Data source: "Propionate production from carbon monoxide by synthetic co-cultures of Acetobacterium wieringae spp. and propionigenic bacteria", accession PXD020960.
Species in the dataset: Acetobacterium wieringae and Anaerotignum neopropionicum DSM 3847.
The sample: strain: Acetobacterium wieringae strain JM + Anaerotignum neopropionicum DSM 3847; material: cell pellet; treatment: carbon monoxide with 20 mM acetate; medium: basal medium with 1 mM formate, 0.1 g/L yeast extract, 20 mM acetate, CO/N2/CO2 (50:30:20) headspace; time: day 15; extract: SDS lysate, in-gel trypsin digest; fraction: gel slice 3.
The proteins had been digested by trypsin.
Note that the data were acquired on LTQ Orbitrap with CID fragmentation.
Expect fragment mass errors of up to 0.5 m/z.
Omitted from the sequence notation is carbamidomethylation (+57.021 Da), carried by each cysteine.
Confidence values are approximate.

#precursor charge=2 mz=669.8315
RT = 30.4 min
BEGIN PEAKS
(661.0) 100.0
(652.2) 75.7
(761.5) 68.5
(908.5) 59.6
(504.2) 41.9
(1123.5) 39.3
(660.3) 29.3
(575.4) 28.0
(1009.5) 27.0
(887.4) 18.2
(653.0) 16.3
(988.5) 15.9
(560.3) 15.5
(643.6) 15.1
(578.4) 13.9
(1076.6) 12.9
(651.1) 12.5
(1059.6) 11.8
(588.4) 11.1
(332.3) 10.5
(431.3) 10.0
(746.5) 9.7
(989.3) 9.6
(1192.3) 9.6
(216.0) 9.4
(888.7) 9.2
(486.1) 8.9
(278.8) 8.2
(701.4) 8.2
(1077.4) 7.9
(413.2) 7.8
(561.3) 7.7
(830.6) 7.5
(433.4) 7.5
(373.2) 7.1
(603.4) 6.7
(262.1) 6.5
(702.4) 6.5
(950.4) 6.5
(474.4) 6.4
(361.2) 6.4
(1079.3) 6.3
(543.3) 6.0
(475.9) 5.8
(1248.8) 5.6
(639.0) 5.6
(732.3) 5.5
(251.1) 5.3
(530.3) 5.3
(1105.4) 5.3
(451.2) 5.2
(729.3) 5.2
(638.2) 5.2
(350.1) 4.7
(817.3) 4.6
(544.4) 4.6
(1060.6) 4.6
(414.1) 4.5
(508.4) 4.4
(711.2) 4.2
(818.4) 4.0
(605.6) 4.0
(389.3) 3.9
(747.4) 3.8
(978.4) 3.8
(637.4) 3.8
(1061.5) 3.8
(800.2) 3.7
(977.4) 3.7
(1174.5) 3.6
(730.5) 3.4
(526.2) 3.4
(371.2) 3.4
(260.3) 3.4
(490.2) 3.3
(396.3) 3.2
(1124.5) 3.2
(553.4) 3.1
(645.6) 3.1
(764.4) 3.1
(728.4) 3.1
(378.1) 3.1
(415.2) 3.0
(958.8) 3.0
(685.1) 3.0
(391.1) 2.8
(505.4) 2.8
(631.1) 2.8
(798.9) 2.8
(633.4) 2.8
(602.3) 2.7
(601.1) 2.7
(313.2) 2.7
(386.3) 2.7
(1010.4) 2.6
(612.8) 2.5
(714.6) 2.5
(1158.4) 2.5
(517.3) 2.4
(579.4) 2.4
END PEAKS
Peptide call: TNNTFSVADELK, 0.99
Theoretical neutral mass: 1337.6463 Da
Share of listed intensity explained: 47%
Bonds covered: 9 of 11
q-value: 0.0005
Species: Acetobacterium wieringae
Neutral mass: 1337.648 Da
Stretches of unproven order: T1-N2, S6-V7
Peak labels: 661.0: parent-18^2+, 761.5: y7, 908.5: y8, 504.2: y4, 1123.5: y10, 575.4: y5, 1009.5: y9, 560.3: b5-18, 578.4: b5, 431.3: b4, 746.5: b7-18, 1192.3: b11, 216.0: b2, 413.2: b4-18, 950.4: b9, 1079.3: b10, 389.3: y3, 1174.5: b11-18, 371.2: y3-18, 260.3: y2, 1124.5: y10 iso1, 764.4: b7, 313.2: b3-17, 1010.4: y9 iso1, 579.4: b5 iso1